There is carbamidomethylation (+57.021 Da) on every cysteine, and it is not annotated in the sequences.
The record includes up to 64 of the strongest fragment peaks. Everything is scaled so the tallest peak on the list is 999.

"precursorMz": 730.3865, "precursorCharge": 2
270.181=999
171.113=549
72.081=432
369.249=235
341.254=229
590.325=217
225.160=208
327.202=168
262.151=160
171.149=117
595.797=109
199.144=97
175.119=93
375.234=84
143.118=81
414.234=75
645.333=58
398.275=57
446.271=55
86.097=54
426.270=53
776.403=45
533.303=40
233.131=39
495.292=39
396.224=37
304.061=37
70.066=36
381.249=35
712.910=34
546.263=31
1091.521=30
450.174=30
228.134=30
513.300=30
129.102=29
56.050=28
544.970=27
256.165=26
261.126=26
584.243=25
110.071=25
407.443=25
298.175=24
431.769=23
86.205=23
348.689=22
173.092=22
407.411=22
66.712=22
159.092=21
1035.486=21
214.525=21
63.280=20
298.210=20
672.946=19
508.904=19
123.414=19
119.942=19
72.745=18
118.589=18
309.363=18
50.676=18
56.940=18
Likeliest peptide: VAVVGSGNWGSAISR (confidence 99%)
Mass error: +0.4 ppm
Intensity explained: 78%
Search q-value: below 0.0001
Protein's organism: Cryptococcus neoformans
Order taken from the database: V1-A2, G7-N8
Annotation:
imm. V 72.08
imm. L/I 86.10
a2+ 143.12
imm. W 159.09
b2+ 171.11
int(VV-CO) 171.15
y1+ 175.12
int(VV) 199.14
int(VVG) 256.17
y2+ 262.15
b3+ 270.18
int(AVVG) 327.20
a4+ 341.25
b4+ 369.25
y3+ 375.23
a5+ 398.28
b5+ 426.27
y4+ 446.27
b6-H2O+ 495.29
b6+ 513.30
y5+ 533.30
y11++ 546.26
y6+ 590.33
y12++ 595.80
y13++ 645.33
y7+ 776.40
y11+ 1091.52

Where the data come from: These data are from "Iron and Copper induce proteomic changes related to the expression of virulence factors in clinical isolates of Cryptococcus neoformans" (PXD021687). Sample organism: Cryptococcus neoformans VNI. Sample details: strain: clinical isolate 2807 (VNI); material: cytoplasmic protein extract of yeast cells; medium: minimal medium. The digesting enzyme was trypsin. Data acquired on Q Exactive HF.